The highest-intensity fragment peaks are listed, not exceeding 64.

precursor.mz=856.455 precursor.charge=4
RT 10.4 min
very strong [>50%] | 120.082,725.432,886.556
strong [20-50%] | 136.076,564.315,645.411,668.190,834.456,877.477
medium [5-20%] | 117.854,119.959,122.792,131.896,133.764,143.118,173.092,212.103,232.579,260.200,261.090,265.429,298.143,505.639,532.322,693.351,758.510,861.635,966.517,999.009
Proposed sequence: APHLLLLAGIQGDEPGGFNAANLFLM(+15.99)HYSVLK
Reliability: 60%
Could also be: none found
Precursor neutral mass: 3421.791 Da
Fragment annotation: {"Imm-F": 120.082, "Imm-Y": 136.076, "internal-PGG": 212.103, "y2": 260.200, "b5": 532.322, "b6": 645.411, "b9": 886.556}

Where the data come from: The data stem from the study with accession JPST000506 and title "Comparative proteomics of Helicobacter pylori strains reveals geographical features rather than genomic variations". Digestion was done with trypsin.